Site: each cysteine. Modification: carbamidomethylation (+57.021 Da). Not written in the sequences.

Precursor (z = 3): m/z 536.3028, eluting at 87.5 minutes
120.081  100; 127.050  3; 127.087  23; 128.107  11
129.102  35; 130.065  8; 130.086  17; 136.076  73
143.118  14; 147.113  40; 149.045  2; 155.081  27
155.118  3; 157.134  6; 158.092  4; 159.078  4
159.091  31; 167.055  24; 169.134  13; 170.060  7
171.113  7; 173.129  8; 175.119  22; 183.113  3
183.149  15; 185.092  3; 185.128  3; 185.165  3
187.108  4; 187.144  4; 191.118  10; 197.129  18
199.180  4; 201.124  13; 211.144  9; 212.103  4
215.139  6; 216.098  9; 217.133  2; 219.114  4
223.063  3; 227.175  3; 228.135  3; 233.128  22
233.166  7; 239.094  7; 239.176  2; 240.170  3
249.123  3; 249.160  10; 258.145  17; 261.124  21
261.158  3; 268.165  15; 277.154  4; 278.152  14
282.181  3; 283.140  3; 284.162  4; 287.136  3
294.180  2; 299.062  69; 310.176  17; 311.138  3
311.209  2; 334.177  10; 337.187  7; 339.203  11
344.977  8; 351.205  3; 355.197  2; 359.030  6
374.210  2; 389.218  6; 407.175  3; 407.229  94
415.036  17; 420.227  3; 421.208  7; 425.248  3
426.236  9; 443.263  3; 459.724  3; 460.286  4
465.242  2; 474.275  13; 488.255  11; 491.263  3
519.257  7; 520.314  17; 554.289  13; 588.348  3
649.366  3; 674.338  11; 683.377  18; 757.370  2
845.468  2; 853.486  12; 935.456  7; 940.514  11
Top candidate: GPLASQISGLYLPYK - 90%
Chemical formula: C76H119N17O21 | Mass error: +6.2 ppm | Share of listed intensity explained: 42% | Cleavages seen: 12 of 14 | Source protein: 5'-nucleotidase (NT5E, P21589) | Species: Homo sapiens | Measured neutral mass: 1605.887 Da | Residues the ladder does not order: G1-P2, G9-L10
Ion assignments:
127.087: a2
129.102: y1-H2O
130.086: y1-NH3
136.076: immonium Y
147.113: y1
155.081: b2
240.170: a3
258.145: int. ISG
268.165: b3
282.181: int. PLA
287.136: int. ASQ
310.176: y2
311.209: a4
334.177: int. GLY
339.203: b4
374.210: int. YLP
389.218: y3-H2O
407.229: y3
421.208: int. SGLY
426.236: b5
520.314: y4
554.289: b6
649.366: b7-H2O
683.377: y5
853.486: y7
940.514: y8

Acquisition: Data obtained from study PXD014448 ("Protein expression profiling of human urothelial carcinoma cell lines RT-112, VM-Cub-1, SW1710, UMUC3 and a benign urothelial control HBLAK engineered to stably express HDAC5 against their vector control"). Sample source (organism): Homo sapiens. Sample details: strain: HBLAK; material: cultured cells; genotype: empty vector control; health: benign urothelial; medium: CnT-Prime epithelial culture medium. Cleavage enzyme: trypsin. The measurements used Q Exactive as the mass spectrometer and HCD for fragmentation.